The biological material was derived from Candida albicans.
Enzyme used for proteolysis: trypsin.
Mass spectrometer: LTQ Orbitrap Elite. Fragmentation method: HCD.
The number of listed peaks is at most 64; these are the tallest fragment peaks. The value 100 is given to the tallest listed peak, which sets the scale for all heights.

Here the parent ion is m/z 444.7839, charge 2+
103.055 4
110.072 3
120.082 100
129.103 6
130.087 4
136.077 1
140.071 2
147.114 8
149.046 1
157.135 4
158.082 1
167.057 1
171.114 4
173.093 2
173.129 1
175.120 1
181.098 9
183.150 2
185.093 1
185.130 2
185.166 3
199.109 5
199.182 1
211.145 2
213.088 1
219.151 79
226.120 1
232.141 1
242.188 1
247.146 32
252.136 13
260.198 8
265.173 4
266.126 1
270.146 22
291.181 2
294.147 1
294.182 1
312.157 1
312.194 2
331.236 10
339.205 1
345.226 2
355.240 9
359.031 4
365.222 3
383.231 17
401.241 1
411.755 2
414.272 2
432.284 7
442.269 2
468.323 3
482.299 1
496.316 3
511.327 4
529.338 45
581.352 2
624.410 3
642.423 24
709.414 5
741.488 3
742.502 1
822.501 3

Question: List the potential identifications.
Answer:
1. FVIPTALK, probability 99%

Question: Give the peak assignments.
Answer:
F immonium	120.082
y1-18	129.103
y1-17	130.087
y1	147.114
internal-AL-28	157.135
internal-PT-28	171.114
internal-TA	173.093
internal-PT-18	181.098
internal-IP-28	183.150
internal-AL	185.130
internal-PT	199.109
internal-IP	211.145
a2	219.151
y2-18	242.188
b2	247.146
internal-PTA-18	252.136
y2	260.198
y5^2	265.173
internal-PTA	270.146
internal-IPT-18	294.182
internal-IPT	312.194
y3	331.236
internal-IPTA	383.231
y4-18	414.272
y4	432.284
y5-18	511.327
y5	529.338
y6-18	624.410
y6	642.423
y7	741.488

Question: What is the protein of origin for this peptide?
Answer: Ribosomal protein/NADH dehydrogenase domain-containing protein (CAALFM_C701160CA, A0A1D8PQU3), residues 4 to 11.